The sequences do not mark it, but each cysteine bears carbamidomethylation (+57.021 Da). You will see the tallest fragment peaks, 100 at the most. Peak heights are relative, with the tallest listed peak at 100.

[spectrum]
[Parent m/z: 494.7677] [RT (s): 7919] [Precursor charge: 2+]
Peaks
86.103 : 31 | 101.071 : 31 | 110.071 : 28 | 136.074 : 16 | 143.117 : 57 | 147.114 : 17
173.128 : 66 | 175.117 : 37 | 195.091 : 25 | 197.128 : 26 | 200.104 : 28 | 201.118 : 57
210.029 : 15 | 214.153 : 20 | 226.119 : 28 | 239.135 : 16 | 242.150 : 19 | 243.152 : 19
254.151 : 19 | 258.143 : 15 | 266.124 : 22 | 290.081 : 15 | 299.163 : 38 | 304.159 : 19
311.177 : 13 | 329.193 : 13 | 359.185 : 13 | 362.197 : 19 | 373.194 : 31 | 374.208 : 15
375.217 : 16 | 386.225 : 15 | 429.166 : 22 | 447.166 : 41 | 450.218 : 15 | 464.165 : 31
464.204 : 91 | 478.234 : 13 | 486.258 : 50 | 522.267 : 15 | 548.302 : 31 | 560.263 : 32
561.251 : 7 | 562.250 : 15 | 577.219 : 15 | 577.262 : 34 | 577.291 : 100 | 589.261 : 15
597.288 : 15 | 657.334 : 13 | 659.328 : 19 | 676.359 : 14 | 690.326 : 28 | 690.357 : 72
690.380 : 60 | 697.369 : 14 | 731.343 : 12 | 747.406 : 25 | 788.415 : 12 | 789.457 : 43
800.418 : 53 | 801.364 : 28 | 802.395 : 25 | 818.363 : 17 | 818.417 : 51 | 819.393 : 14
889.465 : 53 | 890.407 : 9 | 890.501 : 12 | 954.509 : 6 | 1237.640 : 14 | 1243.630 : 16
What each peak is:
175.117	y1+ +R
304.159	y2+ +E
464.204	y3+ +C
577.262	y4+ +I
690.357	y5+ +L
818.417	y6+ +Q
889.465	y7+ +A
299.163	b3+ +VAQ
447.166	y3-NH3+
560.263	y4-NH3+
800.418	y6-H2O+
801.364	y6-NH3+
143.117	a2+
486.258	precursor-NH3++
101.071	imm(Q)
Top candidate: VAQLICER
Estimated probability: 99%
Alternative assignments: none close
Mods: only the fixed ones | Formula: C41H73N13O13S | Theoretical neutral mass: 987.5172 Da | Precursor mass error: +3.7 ppm | Intensity explained: 35% | Bonds covered: 7 of 7 | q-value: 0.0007 | Observed mass: 987.521 Da

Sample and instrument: Biological source: Xenopus laevis. NanoLC-MS/MS with miniaturized spray columns on Orbitrap Fusion Lumos, TripleTOF 5600 or Q Exactive. Cleavage enzyme: trypsin.